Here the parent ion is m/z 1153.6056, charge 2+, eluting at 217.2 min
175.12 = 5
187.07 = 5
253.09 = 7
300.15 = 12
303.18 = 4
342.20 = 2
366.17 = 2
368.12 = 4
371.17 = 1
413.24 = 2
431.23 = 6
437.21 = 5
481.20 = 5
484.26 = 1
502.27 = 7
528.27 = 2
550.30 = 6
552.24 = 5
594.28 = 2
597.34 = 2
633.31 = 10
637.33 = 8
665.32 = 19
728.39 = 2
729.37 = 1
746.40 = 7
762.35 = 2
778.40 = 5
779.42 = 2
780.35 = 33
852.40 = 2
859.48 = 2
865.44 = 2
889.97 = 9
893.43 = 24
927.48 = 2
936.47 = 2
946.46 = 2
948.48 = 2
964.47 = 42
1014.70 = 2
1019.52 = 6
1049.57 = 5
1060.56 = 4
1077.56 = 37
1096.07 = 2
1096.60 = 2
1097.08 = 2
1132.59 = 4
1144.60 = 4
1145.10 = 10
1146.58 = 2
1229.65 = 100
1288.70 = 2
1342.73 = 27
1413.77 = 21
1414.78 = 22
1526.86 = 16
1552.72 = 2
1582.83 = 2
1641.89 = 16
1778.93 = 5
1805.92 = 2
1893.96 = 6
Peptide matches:
  DALLDHDLALPLC(+57.02)LLMAQQR, 0.99
Calculated monoisotopic mass: 2305.1923 Da; Precursor mass error: +1.9 ppm; Protein: THO complex subunit 2 (THOC2, Q8NI27); Position in protein: 731-750; Organism: Homo sapiens
Assigned peaks:
175.12 = 5 "y1"
187.07 = 5 "b2"
253.09 = 7 "int(DH)"
300.15 = 12 "b3"
303.18 = 4 "y2"
342.20 = 2 "int(LLD)"
366.17 = 2 "int(LDH)"
368.12 = 4 "int(DHD)"
371.17 = 1 "int(PLC(+57.02))"
413.24 = 2 "b4"
431.23 = 6 "y3"
437.21 = 5 "int(HDLA)"
481.20 = 5 "int(LDHD)"
484.26 = 1 "y4-H2O"
502.27 = 7 "y4"
528.27 = 2 "b5"
550.30 = 6 "unknown"
552.24 = 5 "unknown"
594.28 = 2 "unknown"
597.34 = 2 "int(PLC(+57.02)LL)"
633.31 = 10 "y5"
637.33 = 8 "a6"
665.32 = 19 "b6"
728.39 = 2 "int(PLC(+57.02)LLM)"
729.37 = 1 "y6-NH3"
746.40 = 7 "y6"
762.35 = 2 "unknown"
778.40 = 5 "unknown"
779.42 = 2 "unknown"
780.35 = 33 "b7"
852.40 = 2 "unknown"
859.48 = 2 "y7"
865.44 = 2 "a8"
889.97 = 9 "y15 2+"
893.43 = 24 "b8"
927.48 = 2 "unknown"
936.47 = 2 "unknown"
946.46 = 2 "b9-H2O"
948.48 = 2 "unknown"
964.47 = 42 "b9"
1014.70 = 2 "unknown"
1019.52 = 6 "y8"
1049.57 = 5 "a10"
1060.56 = 4 "y18 2+"
1077.56 = 37 "b10"
1096.07 = 2 "unknown"
1096.60 = 2 "unknown"
1097.08 = 2 "unknown"
1132.59 = 4 "y9"
1144.60 = 4 "parent-H2O 2+"
1145.10 = 10 "parent-H2O 2+ isotope"
1146.58 = 2 "unknown"
1229.65 = 100 "y10"
1288.70 = 2 "unknown"
1342.73 = 27 "y11"
1413.77 = 21 "y12"
1414.78 = 22 "y12 isotope"
1526.86 = 16 "y13"
1552.72 = 2 "unknown"
1582.83 = 2 "unknown"
1641.89 = 16 "y14"
1778.93 = 5 "y15"
1805.92 = 2 "unknown"
1893.96 = 6 "y16"

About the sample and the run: The sample analysed here came from Homo sapiens. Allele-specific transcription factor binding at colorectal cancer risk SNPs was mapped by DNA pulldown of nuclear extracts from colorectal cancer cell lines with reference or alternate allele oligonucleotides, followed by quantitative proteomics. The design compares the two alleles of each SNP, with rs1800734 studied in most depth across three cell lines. Sample details: strain: LoVo. Protease: trypsin. Frag. method: HCD.